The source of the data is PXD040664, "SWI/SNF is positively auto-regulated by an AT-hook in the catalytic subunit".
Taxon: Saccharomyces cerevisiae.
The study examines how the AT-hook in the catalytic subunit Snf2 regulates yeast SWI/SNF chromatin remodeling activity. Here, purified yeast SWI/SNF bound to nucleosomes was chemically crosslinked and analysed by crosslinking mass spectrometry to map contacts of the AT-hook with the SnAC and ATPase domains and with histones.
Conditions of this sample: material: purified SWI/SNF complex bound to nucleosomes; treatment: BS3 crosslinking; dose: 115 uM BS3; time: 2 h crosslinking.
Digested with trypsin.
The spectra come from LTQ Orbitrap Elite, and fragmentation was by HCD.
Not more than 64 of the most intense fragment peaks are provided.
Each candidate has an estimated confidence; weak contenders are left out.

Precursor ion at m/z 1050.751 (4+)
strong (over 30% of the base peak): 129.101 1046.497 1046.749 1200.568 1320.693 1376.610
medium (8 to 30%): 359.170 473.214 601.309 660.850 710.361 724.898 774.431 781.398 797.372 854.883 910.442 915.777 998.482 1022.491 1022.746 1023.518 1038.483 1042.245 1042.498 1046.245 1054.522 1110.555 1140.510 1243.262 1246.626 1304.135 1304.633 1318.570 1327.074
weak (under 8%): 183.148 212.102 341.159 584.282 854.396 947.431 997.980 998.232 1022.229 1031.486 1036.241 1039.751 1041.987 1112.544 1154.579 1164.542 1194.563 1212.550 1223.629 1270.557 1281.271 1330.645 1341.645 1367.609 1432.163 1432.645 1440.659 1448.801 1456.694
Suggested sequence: NPFNKPNIETGEN[+0.9840]HN[+0.9840]GQSISNENDVKPISIEAPQFYR
Assignment confidence: 75%
Alternative assignments: NPFNKPN[+0.9840]IETGENHN[+0.9840]GQSISNENDVKPISIEAPQFYR 5%
Source protein: SWI/SNF complex subunit SWI3 (SWI3, P32591)
Location: 785-821
Measured neutral mass: 4198.975 Da
Peaks accounted for (top candidate): 710.361 -> y5, 781.398 -> y6, 910.442 -> y7, 1023.518 -> y8, 1110.555 -> y9, 1223.629 -> y10, 1320.693 -> y11, 660.850 -> y11^2+, 1448.801 -> y12, 724.898 -> y12^2+, 774.431 -> y13^2+, 1246.626 -> y22^2+, 1304.135 -> y23^2+, 1200.568 -> y32^3+, 1243.262 -> y33^3+, 1281.271 -> y34^3+, 997.980 -> y35^4+, 212.102 -> b2, 359.170 -> b3, 473.214 -> b4, 601.309 -> b5, 1054.522 -> b9, 1341.645 -> b12, 797.372 -> b14^2+, 854.883 -> b15^2+, 947.431 -> b17^2+, 1212.550 -> b22^2+, 1327.074 -> b24^2+, 1376.610 -> b25^2+, 1440.659 -> b26^2+, 341.159 -> b3-18, 584.282 -> b5-17, 1038.483 -> b19-18^2+, 1318.570 -> b24-17^2+, 1367.609 -> b25-18^2+, 1432.163 -> b26-17^2+, 1046.245 -> parent-18^4+, 1046.497 -> parent-17^4+, 998.232 -> y35^4+ isotope, 998.482 -> y35^4+ 2nd isotope, 1046.749 -> parent-17^4+ isotope, 1304.633 -> y23^2+ isotope